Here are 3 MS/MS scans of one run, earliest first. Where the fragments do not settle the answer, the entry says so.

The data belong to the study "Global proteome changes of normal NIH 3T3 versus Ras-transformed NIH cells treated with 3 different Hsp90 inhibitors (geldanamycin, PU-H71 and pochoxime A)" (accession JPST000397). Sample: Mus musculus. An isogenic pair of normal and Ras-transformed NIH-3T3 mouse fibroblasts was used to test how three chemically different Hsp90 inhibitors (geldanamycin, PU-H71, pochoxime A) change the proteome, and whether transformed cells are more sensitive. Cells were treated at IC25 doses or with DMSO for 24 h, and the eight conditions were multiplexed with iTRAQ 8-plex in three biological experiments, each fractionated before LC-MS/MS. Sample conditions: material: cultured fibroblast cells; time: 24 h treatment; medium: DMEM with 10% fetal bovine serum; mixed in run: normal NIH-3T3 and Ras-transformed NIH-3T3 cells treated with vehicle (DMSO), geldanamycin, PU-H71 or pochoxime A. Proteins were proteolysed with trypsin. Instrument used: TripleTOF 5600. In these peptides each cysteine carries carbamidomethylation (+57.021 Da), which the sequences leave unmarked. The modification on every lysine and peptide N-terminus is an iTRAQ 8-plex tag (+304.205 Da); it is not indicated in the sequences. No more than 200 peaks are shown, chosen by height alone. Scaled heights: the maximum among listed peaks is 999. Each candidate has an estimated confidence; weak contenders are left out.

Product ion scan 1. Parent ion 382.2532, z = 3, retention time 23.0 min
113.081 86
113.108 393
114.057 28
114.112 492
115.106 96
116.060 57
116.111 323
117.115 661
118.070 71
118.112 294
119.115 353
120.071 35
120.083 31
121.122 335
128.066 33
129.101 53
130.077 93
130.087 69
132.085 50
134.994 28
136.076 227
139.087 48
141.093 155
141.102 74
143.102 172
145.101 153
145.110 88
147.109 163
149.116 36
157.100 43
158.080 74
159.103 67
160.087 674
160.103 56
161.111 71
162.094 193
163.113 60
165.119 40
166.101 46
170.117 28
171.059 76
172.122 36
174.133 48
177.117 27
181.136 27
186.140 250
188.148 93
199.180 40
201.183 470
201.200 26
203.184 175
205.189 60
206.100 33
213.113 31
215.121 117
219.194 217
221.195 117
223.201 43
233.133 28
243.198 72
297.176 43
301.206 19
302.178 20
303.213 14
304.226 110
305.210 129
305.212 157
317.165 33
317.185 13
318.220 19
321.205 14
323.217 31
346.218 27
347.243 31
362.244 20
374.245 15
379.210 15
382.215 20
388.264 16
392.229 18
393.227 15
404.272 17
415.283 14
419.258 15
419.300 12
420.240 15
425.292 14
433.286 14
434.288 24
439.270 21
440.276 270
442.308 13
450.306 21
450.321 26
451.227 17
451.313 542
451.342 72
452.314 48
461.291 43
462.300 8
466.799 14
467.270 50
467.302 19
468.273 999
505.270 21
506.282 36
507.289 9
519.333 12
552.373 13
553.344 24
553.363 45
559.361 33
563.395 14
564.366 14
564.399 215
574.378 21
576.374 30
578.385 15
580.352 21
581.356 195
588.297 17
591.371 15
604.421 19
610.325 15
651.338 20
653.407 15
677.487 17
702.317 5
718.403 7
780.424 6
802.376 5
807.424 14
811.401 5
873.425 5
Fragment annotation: none
First choice: no reliable match

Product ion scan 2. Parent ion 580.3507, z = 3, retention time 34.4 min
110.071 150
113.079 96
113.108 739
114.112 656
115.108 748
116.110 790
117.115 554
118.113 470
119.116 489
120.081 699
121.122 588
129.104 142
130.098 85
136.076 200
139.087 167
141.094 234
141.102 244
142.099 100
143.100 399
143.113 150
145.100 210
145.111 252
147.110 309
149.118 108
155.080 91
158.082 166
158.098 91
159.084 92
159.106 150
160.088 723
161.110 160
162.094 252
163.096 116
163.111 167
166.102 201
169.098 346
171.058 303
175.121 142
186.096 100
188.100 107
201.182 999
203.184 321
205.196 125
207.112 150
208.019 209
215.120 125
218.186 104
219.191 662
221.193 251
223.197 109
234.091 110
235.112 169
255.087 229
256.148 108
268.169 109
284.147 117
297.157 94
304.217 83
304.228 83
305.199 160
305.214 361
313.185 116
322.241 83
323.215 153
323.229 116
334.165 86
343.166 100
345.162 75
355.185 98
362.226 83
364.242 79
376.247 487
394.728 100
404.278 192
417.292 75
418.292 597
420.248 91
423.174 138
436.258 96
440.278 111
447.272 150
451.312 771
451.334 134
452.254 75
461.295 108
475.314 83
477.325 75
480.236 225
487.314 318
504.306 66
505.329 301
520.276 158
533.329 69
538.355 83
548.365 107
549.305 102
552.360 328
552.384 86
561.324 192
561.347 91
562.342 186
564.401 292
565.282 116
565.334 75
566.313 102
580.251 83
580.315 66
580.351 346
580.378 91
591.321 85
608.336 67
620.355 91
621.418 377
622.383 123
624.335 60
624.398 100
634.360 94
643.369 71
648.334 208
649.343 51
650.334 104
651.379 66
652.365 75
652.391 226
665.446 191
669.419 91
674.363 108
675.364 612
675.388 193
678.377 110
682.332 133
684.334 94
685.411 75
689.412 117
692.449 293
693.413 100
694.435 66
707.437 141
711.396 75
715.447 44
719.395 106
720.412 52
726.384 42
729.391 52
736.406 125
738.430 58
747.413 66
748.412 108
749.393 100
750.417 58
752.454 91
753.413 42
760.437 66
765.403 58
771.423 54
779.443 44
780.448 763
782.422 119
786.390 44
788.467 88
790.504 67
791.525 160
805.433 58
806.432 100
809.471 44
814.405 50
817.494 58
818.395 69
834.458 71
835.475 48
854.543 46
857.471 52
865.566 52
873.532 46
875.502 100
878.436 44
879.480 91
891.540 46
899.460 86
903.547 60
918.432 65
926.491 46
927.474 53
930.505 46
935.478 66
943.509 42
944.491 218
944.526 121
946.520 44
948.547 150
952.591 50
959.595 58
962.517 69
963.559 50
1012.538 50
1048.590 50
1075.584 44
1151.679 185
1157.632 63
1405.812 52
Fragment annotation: 113.108 (tag reporter) | 114.112 (tag reporter) | 115.108 (tag reporter) | 116.110 (tag reporter) | 117.115 (tag reporter) | 118.113 (tag reporter) | 119.116 (tag reporter) | 121.122 (tag reporter) | 418.292 (b1+) | 451.312 (y1+) | 477.325 (a2+) | 487.314 (b2-H2O+) | 505.329 (b2+) | 564.401 (y2+) | 621.418 (y3+) | 624.398 (a3+) | 652.391 (b3+) | 692.449 (y4+) | 752.454 (a4+) | 780.448 (b4+) | 791.525 (y5+) | 948.547 (b6+) | 959.595 (y7+) | 1157.632 (b9-H2O+)
First choice: ISFQPAVAGIK
Assignment confidence: fairly high
Alternatives: none in contention

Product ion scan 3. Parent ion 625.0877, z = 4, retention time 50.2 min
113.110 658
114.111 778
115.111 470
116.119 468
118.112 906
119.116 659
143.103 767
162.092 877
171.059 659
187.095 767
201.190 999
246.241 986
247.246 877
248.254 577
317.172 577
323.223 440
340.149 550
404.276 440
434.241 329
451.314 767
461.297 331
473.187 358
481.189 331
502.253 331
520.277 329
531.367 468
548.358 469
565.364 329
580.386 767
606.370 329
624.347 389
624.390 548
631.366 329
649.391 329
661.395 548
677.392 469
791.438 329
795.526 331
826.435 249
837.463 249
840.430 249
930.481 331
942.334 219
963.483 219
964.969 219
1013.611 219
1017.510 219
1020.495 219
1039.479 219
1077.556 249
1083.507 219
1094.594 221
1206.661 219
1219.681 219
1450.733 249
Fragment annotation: none
First choice: not identified